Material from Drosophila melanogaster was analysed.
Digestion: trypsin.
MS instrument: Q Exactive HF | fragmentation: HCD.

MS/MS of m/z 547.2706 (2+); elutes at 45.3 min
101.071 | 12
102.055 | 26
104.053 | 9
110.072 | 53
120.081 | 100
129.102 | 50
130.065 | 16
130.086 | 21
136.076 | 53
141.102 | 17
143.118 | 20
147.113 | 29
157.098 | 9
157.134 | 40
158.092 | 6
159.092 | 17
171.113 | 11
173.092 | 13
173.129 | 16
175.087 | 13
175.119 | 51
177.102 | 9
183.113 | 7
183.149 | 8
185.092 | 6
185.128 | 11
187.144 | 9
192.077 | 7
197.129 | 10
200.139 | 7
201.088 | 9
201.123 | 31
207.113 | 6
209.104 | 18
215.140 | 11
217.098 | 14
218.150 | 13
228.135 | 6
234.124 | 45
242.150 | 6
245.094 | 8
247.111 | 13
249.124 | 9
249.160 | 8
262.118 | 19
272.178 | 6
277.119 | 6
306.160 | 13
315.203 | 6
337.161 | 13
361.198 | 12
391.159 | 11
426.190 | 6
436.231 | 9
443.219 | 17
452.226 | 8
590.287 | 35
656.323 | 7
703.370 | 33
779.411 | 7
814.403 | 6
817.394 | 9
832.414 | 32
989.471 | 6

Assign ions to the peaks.
m/z 175.12: y1 +R
m/z 306.16: y2 +M
m/z 443.22: y3 +H
m/z 590.29: y4 +F
m/z 703.37: y5 +I
m/z 832.41: y6 +E
m/z 262.12: b2 +NF
m/z 391.16: b3 +E
m/z 158.09: y1-NH3
m/z 426.19: y3-NH3
m/z 814.40: y6-H2O
m/z 245.09: b2-NH3
m/z 234.12: a2
m/z 102.06: imm E
m/z 104.05: imm M
m/z 110.07: imm H
m/z 120.08: imm F

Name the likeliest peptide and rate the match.
NFEIFHMR (prob. 0.99)

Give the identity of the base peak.
The peak at m/z 120.081 comes from imm F, that is, the immonium ion of phenylalanine.

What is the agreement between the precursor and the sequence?
Using the theoretical m/z of 547.2660, one obtains an error of +8.4 ppm.

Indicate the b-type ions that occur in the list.
b2 and b3.